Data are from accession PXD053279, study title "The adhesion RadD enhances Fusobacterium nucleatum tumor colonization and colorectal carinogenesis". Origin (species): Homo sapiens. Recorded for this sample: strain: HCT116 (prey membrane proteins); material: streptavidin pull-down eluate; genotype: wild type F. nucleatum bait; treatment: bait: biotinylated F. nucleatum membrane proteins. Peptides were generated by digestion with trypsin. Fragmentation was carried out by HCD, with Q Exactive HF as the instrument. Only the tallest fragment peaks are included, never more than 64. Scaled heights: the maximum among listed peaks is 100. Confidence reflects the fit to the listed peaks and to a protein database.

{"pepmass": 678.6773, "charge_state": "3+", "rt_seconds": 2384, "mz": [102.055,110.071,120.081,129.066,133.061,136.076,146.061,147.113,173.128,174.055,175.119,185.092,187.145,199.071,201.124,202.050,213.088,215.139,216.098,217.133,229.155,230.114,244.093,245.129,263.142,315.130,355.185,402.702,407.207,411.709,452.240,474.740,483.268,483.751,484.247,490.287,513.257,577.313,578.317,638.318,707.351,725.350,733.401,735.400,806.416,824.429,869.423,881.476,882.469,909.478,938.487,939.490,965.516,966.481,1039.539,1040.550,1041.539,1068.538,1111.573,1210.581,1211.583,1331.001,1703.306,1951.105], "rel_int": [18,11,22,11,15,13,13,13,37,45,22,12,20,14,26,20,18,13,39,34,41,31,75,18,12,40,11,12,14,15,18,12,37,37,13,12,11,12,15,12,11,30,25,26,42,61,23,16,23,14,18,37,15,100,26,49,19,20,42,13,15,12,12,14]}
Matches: {"VTGSGHVSVPFPDTYEITK": "fairly confident, 90%"}
PTMs: none
Chemical formula: C92H140N22O30
Backbone bonds with an ion: 8 of 18
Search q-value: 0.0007
Protein match: Signal peptidase complex subunit 3 (SPCS3, P61009)
Residues: 160-178
Organism: Homo sapiens
Annotated peaks: y(1) (147.11); y(4) (490.29); y(7) (869.42); y(8) (966.48); y(8)++ (483.75); y(10) (1210.58); b(2) (201.12); b(7) (638.32); b(8) (725.35); b(9) (824.43); b(11) (1068.54); y(8)-H2O++ (474.74); b(8)-H2O (707.35); b(9)-H2O (806.42); b(10)-H2O++ (452.24); a(2) (173.13); a(11) (1040.55); imm. E (102.06); imm. H (110.07); imm. F (120.08); imm. Y (136.08); y(10) isotope (1211.58)